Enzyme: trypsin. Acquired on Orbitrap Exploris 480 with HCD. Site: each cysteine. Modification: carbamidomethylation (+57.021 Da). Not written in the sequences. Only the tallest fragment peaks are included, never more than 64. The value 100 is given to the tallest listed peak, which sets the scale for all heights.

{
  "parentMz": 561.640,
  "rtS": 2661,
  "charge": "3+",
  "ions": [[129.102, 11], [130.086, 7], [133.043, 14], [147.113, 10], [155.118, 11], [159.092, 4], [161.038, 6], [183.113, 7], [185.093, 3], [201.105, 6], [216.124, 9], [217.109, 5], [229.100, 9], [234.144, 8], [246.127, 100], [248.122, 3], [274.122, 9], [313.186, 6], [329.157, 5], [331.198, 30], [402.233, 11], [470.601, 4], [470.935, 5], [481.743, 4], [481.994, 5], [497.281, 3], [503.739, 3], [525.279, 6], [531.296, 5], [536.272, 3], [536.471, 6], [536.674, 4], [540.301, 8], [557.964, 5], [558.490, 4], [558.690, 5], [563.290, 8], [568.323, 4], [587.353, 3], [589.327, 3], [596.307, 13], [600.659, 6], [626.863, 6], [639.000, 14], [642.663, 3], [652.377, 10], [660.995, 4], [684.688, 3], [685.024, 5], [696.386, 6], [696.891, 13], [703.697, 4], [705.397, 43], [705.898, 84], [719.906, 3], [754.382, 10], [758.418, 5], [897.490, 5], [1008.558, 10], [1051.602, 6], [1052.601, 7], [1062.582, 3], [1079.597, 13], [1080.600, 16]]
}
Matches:
1) CLPIRGIDGNGKAPSK (90%)
Modified residues: only the fixed ones; Formula: C71H123N23O22S; Calculated mass: 1681.8934 Da; Explained intensity: 44%; Bonds covered: 7 of 15; Order not shown by the fragments: C1-L2, P3-D8, G9-N10, G11-K12
Peak assignments: 129.102 (y_1-H2O+), 130.086 (y_1-NH3+), 133.043 (a_1+), 147.113 (y_1+), 185.093 (internal PS), 234.144 (y_2+), 246.127 (a_2+), 274.122 (b_2+), 313.186 (y_3-H2O+), 331.198 (y_3+), 402.233 (y_4+), 470.601 (y_14+++), 470.935 (y_14+++ isotope), 587.353 (y_6+), 652.377 (internal PIRGID), 696.386 (y_14-H2O++), 705.397 (y_14++), 758.418 (y_8+)